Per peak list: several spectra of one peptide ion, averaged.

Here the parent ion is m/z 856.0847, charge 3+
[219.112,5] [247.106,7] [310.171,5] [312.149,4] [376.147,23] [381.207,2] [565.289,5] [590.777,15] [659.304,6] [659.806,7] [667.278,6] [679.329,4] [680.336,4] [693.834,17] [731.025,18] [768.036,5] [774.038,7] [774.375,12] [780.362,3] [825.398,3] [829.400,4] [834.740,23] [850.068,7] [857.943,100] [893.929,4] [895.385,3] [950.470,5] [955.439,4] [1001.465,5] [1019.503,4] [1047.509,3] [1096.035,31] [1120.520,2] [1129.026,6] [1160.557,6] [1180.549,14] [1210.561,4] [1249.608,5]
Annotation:
y2+	310.171
y3+	381.207
y5+	565.289
y6+	679.329
y8+	955.439
y10+	1180.549
y10++	590.777
y11++	659.304
y15++	893.929
y16++	950.470
y18++	1047.509
y19++	1096.035
y19+++	731.025
y20++	1160.557
y20+++	774.038
b2+	247.106
b3+	376.147
b6+	667.278
b7+	780.362
b8+	895.385
b11+	1249.608
b12++	693.834
b17++	1001.465
b20++	1129.026
b21++	1210.561
b3-CH4SO+	312.149
b20-NH3++	1120.520
a2+	219.112
p-CH4SO+++	834.740
p-H2O+++	850.068
y11++ isotope	659.806
y20+++ isotope	774.375
Proposed peptide: M(+15.99)VEPGHLDQLLHPQFENPSAYK (firm, 99%)
PTMs: oxidation on M1
Elemental formula: C115H172N30O35S
Calculated mass: 2565.2322 Da
Backbone bonds with an ion: 14 of 21

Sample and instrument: Source organism: Zea mays. Fragmentation = CID.